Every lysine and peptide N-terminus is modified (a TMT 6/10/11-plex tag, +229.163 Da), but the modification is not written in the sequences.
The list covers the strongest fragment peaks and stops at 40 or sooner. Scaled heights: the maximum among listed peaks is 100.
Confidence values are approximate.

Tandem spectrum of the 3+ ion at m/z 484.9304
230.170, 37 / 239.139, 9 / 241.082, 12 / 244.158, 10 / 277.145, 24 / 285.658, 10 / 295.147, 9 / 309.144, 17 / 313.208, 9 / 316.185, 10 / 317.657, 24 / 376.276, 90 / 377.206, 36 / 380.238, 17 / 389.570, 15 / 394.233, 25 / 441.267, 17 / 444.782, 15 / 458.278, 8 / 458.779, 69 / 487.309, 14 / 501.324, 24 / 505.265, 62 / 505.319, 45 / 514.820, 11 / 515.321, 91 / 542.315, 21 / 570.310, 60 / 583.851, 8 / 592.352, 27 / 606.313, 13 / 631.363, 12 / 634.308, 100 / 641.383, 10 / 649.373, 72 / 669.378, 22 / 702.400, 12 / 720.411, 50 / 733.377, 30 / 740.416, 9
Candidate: M(ox)QEVAGSEK, 99%
PTMs: oxidation on M1 | Chemical formula: C55[13C]8H107N13[15N]2O21S | Calculated monoisotopic mass: 1451.7696 Da | Error: -0.1 ppm | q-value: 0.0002 | Order not fixed by the main ion series: none
Assigned peaks: {"b3": 634.308, "y1": 376.276, "y4": 649.373, "b2": 505.265, "b3-CH4SO": 570.310, "y5": 720.411, "y2": 505.319, "cleaved tag": 230.170, "b1": 377.206, "b4": 733.377, "y3": 592.352, "b4-CH4SO": 669.378, "b2-CH4SO": 441.267, "y2-H2O": 487.309, "a3": 606.313, "y5-H2O": 702.400, "y4-H2O": 631.363, "y2-H2O++": 244.158, "y4-H2O++": 316.185, "b5-CH4SO": 740.416}

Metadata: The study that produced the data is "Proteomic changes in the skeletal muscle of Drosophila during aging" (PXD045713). The biological source of the sample is Drosophila melanogaster. Conditions of this sample: run type: fraction series; strain: w1118; material: thorax (skeletal muscle), male; mixed conditions: age 1 week and 8 weeks; fraction: 11. The digest was prepared with trypsin. Acquired on Orbitrap Fusion with HCD.